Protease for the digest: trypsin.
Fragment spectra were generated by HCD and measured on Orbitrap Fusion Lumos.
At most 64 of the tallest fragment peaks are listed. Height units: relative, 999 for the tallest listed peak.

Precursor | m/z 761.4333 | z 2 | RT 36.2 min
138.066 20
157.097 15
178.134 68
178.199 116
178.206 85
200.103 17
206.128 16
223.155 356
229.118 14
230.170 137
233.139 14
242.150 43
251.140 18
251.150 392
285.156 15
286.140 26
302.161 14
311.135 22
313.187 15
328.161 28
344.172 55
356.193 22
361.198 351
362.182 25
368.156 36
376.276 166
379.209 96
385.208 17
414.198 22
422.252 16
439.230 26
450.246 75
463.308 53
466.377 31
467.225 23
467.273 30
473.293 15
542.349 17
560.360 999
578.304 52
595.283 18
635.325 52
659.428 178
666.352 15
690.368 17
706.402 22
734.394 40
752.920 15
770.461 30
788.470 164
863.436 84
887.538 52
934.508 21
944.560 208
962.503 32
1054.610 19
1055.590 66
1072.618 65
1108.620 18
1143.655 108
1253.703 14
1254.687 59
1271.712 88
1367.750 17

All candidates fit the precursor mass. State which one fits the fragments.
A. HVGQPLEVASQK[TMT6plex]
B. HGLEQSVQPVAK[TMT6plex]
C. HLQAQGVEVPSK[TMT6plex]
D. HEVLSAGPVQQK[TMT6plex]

Option C.

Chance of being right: 0.99
What each peak is: 157.097 -> int. GV | 200.103 -> int. QA | 223.155 -> a2 | 229.118 -> int. VE | 230.170 -> whole tag | 233.139 -> b2-H2O | 242.150 -> int. LQ | 251.150 -> b2 | 285.156 -> int. QGV | 286.140 -> int. GVE | 313.187 -> int. LQA | 328.161 -> int. QAQ | 356.193 -> int. AQGV | 361.198 -> b3-H2O | 362.182 -> b3-NH3 | 376.276 -> y1 | 379.209 -> b3 | 385.208 -> int. GVEV | 414.198 -> int. QGVE | 422.252 -> a4 | 450.246 -> b4 | 463.308 -> y2 | 542.349 -> y3-H2O | 560.360 -> y3 | 578.304 -> b5 | 635.325 -> b6 | 659.428 -> y4 | 706.402 -> a7 | 734.394 -> b7 | 752.920 -> prec-NH3^2+ | 770.461 -> y5-H2O | 788.470 -> y5 | 863.436 -> b8 | 887.538 -> y6 | 934.508 -> a9 | 944.560 -> y7 | 962.503 -> b9 | 1054.610 -> y8-H2O | 1055.590 -> y8-NH3 | 1072.618 -> y8 | 1143.655 -> y9 | 1253.703 -> y10-H2O | 1254.687 -> y10-NH3 | 1271.712 -> y10